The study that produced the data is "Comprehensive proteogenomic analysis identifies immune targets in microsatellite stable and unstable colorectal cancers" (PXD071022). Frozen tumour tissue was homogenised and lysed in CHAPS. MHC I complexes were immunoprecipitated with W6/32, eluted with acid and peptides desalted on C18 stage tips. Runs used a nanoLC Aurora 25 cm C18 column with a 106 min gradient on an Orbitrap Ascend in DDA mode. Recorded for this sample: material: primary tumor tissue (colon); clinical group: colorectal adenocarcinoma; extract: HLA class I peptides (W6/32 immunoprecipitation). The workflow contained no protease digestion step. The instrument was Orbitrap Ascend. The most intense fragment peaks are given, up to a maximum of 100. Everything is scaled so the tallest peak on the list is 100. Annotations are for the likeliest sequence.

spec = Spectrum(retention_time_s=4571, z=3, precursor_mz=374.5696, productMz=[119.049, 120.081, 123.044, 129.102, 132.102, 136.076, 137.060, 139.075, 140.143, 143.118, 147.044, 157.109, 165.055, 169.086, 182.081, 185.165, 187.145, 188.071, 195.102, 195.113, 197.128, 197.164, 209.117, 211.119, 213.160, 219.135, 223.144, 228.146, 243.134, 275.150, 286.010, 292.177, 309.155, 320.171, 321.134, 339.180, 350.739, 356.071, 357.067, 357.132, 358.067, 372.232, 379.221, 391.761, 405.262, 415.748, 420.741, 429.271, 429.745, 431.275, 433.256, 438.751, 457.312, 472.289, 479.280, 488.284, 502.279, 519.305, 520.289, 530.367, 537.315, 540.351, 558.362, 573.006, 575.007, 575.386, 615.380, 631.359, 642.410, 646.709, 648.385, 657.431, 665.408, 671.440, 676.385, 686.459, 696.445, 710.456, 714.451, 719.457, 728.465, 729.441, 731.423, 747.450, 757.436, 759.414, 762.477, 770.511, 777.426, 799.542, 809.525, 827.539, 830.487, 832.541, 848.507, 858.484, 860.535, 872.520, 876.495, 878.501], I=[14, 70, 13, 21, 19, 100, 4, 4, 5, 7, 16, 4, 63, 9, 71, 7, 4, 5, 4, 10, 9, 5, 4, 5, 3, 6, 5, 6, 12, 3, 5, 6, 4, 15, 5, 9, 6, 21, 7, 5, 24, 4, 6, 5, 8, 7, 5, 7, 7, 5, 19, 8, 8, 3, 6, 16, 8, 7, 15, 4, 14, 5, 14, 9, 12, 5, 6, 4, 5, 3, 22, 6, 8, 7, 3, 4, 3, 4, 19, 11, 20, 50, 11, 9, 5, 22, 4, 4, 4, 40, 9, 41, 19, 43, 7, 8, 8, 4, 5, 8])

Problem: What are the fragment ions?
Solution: Y immonium at 136.076; y1 at 182.081; b4^2 at 223.144; b8-H2O^2 at 405.262; a5 at 530.367; b5-H2O at 540.351; b5 at 558.362; b6 at 657.431; a7 at 686.459; b7-H2O at 696.445; b7 at 714.451; a8 at 799.542; b8-H2O at 809.525; b8 at 827.539

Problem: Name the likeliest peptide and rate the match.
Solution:
- KSKTIVGLLY: 99%
Likely interfering peptide: RYLSKVLEL [z=3] - y1 at 132.102; b2 at 320.171; b3 at 433.256; b4 at 520.289; b5 at 648.385; b6 at 747.450; b7 at 860.535